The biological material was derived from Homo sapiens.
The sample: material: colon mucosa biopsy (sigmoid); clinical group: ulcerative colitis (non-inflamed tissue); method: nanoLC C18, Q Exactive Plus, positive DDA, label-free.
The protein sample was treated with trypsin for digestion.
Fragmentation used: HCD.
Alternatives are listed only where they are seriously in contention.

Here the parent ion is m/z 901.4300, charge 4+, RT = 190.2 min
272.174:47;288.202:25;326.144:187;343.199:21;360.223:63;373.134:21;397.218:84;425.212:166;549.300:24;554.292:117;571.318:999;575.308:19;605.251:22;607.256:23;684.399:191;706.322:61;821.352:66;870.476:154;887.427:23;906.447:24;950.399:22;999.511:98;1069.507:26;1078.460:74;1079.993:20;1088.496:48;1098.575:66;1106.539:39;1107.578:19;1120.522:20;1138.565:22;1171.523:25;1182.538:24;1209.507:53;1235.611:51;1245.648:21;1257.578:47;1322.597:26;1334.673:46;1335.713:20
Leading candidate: MSMKEVDEQMLNVQNKNSSYFVEWIPNNVK at M+1, 55% or MSMKEVDEQMLNVQNKN(deam)SSYFVEWIPNNVK, 10% or MSMKEVDEQMLNVQN(deam)KNSSYFVEWIPNNVK, 10% or MSMKEVDEQMLN(deam)VQNKNSSYFVEWIPNNVK, 10% or another sequence or form, 15%
Precursor neutral mass: 3601.691 Da (M+1 peak)
Matched peaks (best match): int(PNN) (326.144), y3-NH3 (343.199), y3 (360.223), int(DEQ) (373.134), int(PNNV) (425.212), y5-NH3 (554.292), y5 (571.318), b10^2 (605.251), b5 (607.256), y6 (684.399), b6 (706.322), b7 (821.352), y7 (870.476), b8 (950.399), y8 (999.511), b9 (1078.460), b19-H2O^2 (1088.496), y9 (1098.575), b10 (1209.507), y10 (1245.648), b11 (1322.597)